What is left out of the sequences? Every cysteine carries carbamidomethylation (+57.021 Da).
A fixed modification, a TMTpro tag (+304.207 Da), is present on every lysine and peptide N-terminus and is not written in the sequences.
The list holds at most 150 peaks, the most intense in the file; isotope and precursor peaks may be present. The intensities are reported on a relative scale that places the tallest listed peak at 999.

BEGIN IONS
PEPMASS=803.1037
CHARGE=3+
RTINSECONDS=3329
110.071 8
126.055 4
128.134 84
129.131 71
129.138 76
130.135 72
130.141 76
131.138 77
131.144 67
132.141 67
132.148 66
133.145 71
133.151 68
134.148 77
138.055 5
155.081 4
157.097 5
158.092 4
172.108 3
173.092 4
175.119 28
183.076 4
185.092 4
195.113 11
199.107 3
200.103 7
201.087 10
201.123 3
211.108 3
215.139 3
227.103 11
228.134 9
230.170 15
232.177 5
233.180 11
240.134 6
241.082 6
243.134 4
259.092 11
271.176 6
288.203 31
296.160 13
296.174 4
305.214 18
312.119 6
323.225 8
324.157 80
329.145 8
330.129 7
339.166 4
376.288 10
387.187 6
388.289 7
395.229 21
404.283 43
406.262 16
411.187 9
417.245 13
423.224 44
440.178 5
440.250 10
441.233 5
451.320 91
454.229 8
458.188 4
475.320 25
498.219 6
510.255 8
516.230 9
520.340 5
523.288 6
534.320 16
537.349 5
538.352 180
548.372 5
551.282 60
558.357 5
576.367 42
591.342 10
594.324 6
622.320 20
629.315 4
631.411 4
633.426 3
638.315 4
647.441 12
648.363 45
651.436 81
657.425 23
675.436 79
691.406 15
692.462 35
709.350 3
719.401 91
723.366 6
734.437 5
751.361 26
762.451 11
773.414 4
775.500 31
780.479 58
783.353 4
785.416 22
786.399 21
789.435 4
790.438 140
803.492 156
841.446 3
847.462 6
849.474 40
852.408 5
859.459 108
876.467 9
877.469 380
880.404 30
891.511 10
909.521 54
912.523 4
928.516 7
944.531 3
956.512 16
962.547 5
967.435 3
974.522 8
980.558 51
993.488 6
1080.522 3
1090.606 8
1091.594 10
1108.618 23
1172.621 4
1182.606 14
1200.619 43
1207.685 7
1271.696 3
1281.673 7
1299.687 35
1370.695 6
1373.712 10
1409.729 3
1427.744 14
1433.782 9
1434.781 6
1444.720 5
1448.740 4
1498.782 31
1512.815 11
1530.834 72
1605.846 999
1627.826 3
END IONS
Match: TQGGAASPPEVQAEELSK (0.99)
Modified residues: only the fixed ones | Molecular formula: C91[13C]14H173N23[15N]4O36 | Theoretical neutral mass: 2406.2888 Da | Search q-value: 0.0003 | Protein: Golgin B1 (Golgb1, G3V6A8) | Residues: 115-132 | Protein's organism: Rattus norvegicus | Order not fixed by the main ion series: P9-E10
Peak identities: 451.32 is y1; 538.35 is y2; 651.44 is y3; 780.48 is y4; 909.52 is y5; 980.56 is y6; 1108.62 is y7; 1207.69 is y8; 1433.78 is y10; 1530.83 is y11; 406.26 is b1; 534.32 is b2; 591.34 is b3; 648.36 is b4; 719.40 is b5; 790.44 is b6; 877.47 is b7; 974.52 is b8; 1200.62 is b10; 1299.69 is b11; 1427.74 is b12; 1498.78 is b13; 1627.83 is b14; 520.34 is y2-H2O; 633.43 is y3-H2O; 891.51 is y5-H2O; 962.55 is y6-H2O; 1090.61 is y7-H2O; 1091.59 is y7-NH3; 1512.82 is y11-H2O; 773.41 is b6-NH3; 859.46 is b7-H2O; 956.51 is b8-H2O; 1182.61 is b10-H2O; 1281.67 is b11-H2O; 1409.73 is b12-H2O; 691.41 is a5; 849.47 is a7; 1172.62 is a10; 1271.70 is a11; 157.10 is internal SP-CO; 172.11 is internal QA-CO; 173.09 is internal AE-CO; 183.08 is internal AE-H2O; 185.09 is internal SP; 195.11 is internal PP; 199.11 is internal PE-CO; 200.10 is internal QA; 201.09 is internal AE; 201.12 is internal LS; 215.14 is internal EL-CO; 227.10 is internal PE; 228.13 is internal VQ; 241.08 is internal EE-H2O; 243.13 is internal EL; 259.09 is internal EE; 312.12 is internal AEE-H2O; 324.16 is internal PPE; 329.15 is internal QAE; 330.13 is internal AEE; 411.19 is internal SPPE; 423.22 is internal PPEV; 454.23 is internal PEVQ; 458.19 is internal QAEE; 551.28 is internal PPEVQ; 622.32 is internal PPEVQA; 305.21 is whole tag; 128.13 is reporter ion; 129.13 is reporter ion; 129.14 is reporter ion; 130.14 is reporter ion; 130.14 is reporter ion; 131.14 is reporter ion; 131.14 is reporter ion; 132.14 is reporter ion; 132.15 is reporter ion; 133.15 is reporter ion; 133.15 is reporter ion; 134.15 is reporter ion; 1434.78 is y10 M+1

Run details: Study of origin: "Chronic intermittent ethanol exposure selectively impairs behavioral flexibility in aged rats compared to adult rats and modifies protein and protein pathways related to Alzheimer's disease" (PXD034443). The sample originates from Rattus norvegicus. Experimental condition: material: hippocampus; time: aged (70 weeks old at start); tmt mix: ethanol gavage and water gavage rats; fraction: 15. The peptides result from digestion with trypsin. Source instrument: Q Exactive HF.